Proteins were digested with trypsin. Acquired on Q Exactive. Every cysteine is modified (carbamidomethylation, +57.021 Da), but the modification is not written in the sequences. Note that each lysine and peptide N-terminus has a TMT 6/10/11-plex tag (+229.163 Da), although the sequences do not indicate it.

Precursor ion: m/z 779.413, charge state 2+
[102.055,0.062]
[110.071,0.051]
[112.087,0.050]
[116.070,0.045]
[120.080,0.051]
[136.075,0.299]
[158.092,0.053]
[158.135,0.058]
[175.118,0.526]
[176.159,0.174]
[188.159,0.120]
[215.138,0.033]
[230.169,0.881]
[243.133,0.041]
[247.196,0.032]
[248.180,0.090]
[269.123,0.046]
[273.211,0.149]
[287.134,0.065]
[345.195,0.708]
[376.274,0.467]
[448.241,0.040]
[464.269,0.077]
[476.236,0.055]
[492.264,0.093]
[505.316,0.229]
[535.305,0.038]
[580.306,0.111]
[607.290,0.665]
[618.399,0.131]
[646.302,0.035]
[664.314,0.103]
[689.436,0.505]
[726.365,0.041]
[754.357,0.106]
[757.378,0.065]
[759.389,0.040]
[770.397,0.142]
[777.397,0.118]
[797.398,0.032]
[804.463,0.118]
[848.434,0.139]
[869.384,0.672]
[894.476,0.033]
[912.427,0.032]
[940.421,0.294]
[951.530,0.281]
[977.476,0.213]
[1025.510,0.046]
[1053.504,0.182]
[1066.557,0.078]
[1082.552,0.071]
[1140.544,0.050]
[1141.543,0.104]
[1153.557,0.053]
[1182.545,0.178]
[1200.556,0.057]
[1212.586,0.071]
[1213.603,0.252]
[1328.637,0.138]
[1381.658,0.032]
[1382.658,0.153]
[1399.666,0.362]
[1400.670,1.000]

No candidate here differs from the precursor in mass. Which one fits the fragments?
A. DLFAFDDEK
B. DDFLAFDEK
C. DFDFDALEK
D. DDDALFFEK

It's C: DFDFDALEK. Matched b and y ions per candidate: 5 for A, 7 for B, 15 for C and 5 for D.

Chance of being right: 99%
Annotated peaks: 376.27 is y_1, 505.32 is y_2, 618.40 is y_3, 689.44 is y_4, 804.46 is y_5, 951.53 is y_6, 1066.56 is y_7, 345.20 is b_1, 492.26 is b_2, 607.29 is b_3, 754.36 is b_4, 869.38 is b_5, 940.42 is b_6, 1053.50 is b_7, 1182.55 is b_8, 464.27 is a_2, 726.37 is a_4, 912.43 is a_6, 1025.51 is a_7, 770.40 is p-H2O(2+), 215.14 is int. LE-CO, 243.13 is int. LE, 102.06 is imm. E, 120.08 is imm. F, 230.17 is whole tag